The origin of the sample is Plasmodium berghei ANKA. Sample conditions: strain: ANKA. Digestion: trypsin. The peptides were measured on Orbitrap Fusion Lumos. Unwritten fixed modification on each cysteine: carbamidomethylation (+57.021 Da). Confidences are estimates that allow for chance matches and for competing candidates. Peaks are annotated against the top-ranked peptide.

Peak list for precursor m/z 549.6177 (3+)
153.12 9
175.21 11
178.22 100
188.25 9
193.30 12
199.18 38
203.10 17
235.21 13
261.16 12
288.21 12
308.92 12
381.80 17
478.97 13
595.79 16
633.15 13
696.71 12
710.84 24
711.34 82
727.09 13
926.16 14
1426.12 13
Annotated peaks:
- 261.16: y2
- 711.34: y6
- 595.79: y10(2+)
- 710.84: y12(2+)
- 199.18: a2
Potential peptides: {"LLTESTYKPSHENK": 0.90}
Chemical formula: C72H115N19O25 | Calculated mass: 1645.8312 Da | Precursor mass error: +0.1 ppm | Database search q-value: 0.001 | Source protein: Protein phosphatase PPM11, putative (PBANKA_0607400, A0A509AJ02) | Species: Plasmodium berghei | Measured neutral mass: 1645.831 Da